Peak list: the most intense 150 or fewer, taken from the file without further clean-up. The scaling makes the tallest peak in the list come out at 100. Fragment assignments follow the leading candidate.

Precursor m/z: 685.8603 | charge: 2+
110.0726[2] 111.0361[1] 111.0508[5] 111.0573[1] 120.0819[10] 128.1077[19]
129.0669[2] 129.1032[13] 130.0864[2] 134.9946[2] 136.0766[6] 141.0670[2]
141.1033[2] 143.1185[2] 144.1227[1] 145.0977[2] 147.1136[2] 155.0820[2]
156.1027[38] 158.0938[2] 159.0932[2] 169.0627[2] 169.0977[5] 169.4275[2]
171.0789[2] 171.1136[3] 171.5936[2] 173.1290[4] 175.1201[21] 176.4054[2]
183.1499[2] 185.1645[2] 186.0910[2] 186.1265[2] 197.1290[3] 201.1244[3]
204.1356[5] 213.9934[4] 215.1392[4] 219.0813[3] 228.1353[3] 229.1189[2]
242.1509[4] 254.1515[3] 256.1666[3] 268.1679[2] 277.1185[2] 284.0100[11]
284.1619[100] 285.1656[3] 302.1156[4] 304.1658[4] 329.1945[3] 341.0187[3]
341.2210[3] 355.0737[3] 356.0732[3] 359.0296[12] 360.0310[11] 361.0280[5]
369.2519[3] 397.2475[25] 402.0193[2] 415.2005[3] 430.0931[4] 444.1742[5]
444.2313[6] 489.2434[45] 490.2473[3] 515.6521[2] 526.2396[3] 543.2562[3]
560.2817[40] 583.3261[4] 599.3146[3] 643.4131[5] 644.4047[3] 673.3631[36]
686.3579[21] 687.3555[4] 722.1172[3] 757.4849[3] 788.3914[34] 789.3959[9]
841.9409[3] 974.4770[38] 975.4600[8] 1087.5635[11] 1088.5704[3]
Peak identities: 128.1077 (a1); 129.0669 (internal AG); 156.1027 (b1); 158.0938 (y1-NH3); 159.0932 (W immonium); 175.1201 (y1); 201.1244 (internal DI-CO); 229.1189 (internal DI); 242.1509 (internal QL); 256.1666 (a2); 284.1619 (b2); 285.1656 (b2 isotope); 302.1156 (internal WD); 304.1658 (y2); 369.2519 (a3); 397.2475 (b3); 415.2005 (y3-NH3); 489.2434 (y4); 490.2473 (y4 isotope); 543.2562 (y5-NH3); 560.2817 (y5); 583.3261 (b4); 599.3146 (y10-H2O++); 673.3631 (y6); 788.3914 (y7); 789.3959 (y7 isotope); 974.4770 (y8); 1087.5635 (y9); 1088.5704 (y9 isotope)
Likeliest peptide: [Acetyl]-LQLWDIAGQER
Reliability: high, 99%
Runners-up: none in contention
Chemical formula: C61H95N17O19 | Monoisotopic mass: 1369.6990 Da | Precursor error: +5.1 ppm | Bonds covered: 9 of 10 | Observed mass: 1369.706 Da | Residues whose order the peaks leave open: G8-Q9

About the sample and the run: The sample under study is from Homo sapiens. Proteins were cut into peptides with trypsin. Which fragmentation method? HCD.